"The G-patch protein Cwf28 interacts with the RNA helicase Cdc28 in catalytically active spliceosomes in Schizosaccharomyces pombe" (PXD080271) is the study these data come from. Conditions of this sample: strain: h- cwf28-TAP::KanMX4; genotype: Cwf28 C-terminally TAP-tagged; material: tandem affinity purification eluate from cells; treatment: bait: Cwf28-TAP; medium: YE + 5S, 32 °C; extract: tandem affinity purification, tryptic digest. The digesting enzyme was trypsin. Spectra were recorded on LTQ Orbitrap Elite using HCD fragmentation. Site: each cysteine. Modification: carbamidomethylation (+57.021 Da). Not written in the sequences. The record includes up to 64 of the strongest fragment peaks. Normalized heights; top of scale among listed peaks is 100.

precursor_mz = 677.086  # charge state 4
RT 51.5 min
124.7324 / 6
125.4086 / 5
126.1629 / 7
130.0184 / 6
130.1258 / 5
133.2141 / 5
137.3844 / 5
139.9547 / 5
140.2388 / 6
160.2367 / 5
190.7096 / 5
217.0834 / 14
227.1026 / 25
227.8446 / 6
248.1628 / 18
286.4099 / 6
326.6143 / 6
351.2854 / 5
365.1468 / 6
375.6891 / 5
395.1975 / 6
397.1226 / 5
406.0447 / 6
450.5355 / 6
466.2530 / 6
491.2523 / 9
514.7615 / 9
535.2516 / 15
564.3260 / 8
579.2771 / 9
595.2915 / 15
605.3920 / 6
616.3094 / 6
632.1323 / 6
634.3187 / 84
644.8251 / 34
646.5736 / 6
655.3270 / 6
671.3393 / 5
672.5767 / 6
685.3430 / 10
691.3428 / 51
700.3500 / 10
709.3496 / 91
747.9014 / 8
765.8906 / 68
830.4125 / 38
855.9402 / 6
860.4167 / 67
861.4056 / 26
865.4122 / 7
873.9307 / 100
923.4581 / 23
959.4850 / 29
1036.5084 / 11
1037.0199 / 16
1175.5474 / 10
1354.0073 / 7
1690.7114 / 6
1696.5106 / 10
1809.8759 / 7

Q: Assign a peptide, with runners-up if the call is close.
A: KDQYVPEVSELEVDRVNVDQDTK
Assignment confidence: 0.99
Alternative assignments: none found

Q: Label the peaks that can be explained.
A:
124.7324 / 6 unknown
125.4086 / 5 unknown
126.1629 / 7 unknown
130.0184 / 6 unknown
130.1258 / 5 unknown
133.2141 / 5 unknown
137.3844 / 5 unknown
139.9547 / 5 unknown
140.2388 / 6 unknown
160.2367 / 5 unknown
190.7096 / 5 unknown
217.0834 / 14 SE internal
227.1026 / 25 b2-NH3
227.8446 / 6 unknown
248.1628 / 18 y2
286.4099 / 6 unknown
326.6143 / 6 unknown
351.2854 / 5 unknown
365.1468 / 6 unknown
375.6891 / 5 unknown
395.1975 / 6 unknown
397.1226 / 5 unknown
406.0447 / 6 unknown
450.5355 / 6 unknown
466.2530 / 6 unknown
491.2523 / 9 y4
514.7615 / 9 b9-H2O²⁺
535.2516 / 15 b4
564.3260 / 8 unknown
579.2771 / 9 b10-H2O²⁺
595.2915 / 15 y10²⁺
605.3920 / 6 unknown
616.3094 / 6 b5-H2O
632.1323 / 6 unknown
634.3187 / 84 b5
644.8251 / 34 b11²⁺
646.5736 / 6 unknown
655.3270 / 6 PEVSEL internal
671.3393 / 5 unknown
672.5767 / 6 p-H2O⁴⁺
685.3430 / 10 unknown
691.3428 / 51 y18³⁺
700.3500 / 10 unknown
709.3496 / 91 b12²⁺
747.9014 / 8 unknown
765.8906 / 68 y13²⁺
830.4125 / 38 y14²⁺
855.9402 / 6 unknown
860.4167 / 67 b7
861.4056 / 26 unknown
865.4122 / 7 y15-NH3²⁺
873.9307 / 100 y15²⁺
923.4581 / 23 y16²⁺
959.4850 / 29 b8
1036.5084 / 11 y18²⁺
1037.0199 / 16 unknown
1175.5474 / 10 b10
1354.0073 / 7 unknown
1690.7114 / 6 unknown
1696.5106 / 10 unknown
1809.8759 / 7 unknown

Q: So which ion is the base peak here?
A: Ion: y15²⁺. m/z: 873.9307. Corresponds to the last 15 residues (SELEVDRVNVDQDTK), charge 2+.

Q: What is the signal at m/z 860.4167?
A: That peak, m/z 860.4167, is b7: the first 7 residues (KDQYVPE), charge 1+.

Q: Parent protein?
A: Small ribosomal subunit protein eS17A (rps1701, O42984), residues 81 to 103.